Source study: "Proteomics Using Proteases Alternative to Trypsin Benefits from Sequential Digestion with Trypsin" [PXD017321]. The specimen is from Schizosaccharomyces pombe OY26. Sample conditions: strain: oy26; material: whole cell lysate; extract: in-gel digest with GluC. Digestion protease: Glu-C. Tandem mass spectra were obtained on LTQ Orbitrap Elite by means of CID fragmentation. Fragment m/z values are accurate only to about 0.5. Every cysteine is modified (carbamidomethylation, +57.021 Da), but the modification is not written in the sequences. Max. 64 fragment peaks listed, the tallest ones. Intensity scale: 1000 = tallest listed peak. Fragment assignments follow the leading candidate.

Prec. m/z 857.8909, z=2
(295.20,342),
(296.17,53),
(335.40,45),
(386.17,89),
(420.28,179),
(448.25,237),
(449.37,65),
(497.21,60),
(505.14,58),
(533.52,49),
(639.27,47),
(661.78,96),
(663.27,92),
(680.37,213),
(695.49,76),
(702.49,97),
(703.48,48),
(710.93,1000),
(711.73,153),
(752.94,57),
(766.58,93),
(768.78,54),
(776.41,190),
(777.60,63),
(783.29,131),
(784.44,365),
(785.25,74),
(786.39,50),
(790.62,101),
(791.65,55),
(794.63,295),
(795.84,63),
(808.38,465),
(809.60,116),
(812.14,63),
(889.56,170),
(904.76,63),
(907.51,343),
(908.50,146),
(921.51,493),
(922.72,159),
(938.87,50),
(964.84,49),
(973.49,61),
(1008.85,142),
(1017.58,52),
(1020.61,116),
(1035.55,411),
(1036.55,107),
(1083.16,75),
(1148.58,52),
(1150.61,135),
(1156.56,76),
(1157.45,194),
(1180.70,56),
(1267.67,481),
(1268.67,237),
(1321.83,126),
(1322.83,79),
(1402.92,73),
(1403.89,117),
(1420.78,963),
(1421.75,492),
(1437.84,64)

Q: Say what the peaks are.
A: 295.20 [y2 +FE], 680.37 [y6], 808.38 [y7 +Q], 921.51 [y8 +I], 1020.61 [y9 +V], 1180.70 [y10 +C], 1267.67 [y11 +S], 1437.84 [y13 +GI], 335.40 [b4], 448.25 [b5 +I], 695.49 [b7 +SC], 907.51 [b9 +VI], 1035.55 [b10 +Q], 1150.61 [b11 +D], 1420.78 [b14 +GNV], 663.27 [y6-NH3], 776.41 [b8-H2O], 889.56 [b9-H2O], 1017.58 [b10-H2O], 420.28 [a5], 449.37 [b5 isotope], 777.60 [b8-H2O isotope], 908.50 [b9 isotope], 1036.55 [b10 isotope], 1268.67 [y11 isotope], 1421.75 [b14 isotope]

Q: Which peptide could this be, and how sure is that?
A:
  GGYGISCVIQDGNVFE (confidence 99%)

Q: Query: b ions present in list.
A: b4, b5, b7, b9, b10, b11 and b14.

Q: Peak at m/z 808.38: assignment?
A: What appears at m/z 808.38 is y7, namely the last 7 residues (QDGNVFE), charge 1+.

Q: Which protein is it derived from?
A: Probable oxygen-dependent coproporphyrinogen-III oxidase (hem13, Q9UTE2), residues 46 to 61.